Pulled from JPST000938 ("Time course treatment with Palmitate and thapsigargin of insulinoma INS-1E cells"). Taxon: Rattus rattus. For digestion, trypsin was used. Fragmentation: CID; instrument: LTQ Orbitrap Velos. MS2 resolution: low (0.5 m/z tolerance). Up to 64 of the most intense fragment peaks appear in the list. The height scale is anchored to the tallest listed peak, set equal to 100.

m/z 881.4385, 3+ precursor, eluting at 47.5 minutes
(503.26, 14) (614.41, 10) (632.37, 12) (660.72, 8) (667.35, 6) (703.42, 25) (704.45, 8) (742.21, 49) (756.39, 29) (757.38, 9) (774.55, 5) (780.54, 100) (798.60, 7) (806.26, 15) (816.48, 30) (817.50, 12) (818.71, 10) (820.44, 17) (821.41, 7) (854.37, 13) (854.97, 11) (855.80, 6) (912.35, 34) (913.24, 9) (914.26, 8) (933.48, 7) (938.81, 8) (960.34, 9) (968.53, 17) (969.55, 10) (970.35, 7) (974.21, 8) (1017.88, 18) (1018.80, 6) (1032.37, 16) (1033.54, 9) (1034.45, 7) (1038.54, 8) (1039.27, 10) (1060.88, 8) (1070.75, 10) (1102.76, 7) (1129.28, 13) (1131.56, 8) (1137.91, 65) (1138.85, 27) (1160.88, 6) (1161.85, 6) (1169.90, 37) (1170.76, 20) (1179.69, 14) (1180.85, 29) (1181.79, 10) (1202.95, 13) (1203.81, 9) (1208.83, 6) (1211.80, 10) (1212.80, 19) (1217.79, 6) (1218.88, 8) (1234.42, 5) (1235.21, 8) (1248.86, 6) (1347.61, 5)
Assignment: (+42.01)-M(+15.99)DDREDLVYQAK(+304.21)LAEQAER
Confidence: confident, 99%
Chemical formula: C104[13C]7H180N31[15N]O40S; Monoisotopic mass: 2641.2960 Da; Explained intensity: 44%; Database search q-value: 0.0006; Source protein: 14-3-3 protein epsilon (Ywhae, P62260); Observed mass: 2641.294 Da; Order not shown by the fragments: M1-D2, R4-D6, Y9-Q10, Q16-R19
What each peak is: 503.26 y4, 632.37 y5, 660.72 y9++, 703.42 y6, 704.45 y6 iso1, 742.21 y16+++, 780.54 b17+++ or y17+++, 806.26 y11++, 816.48 y7, 817.50 y7 iso1, 820.44 b6, 821.41 b6 iso1, 912.35 y13++, 933.48 b7, 1032.37 b8, 1033.54 b8 iso1, 1070.75 b15++, 1169.90 y17++, 1248.86 y8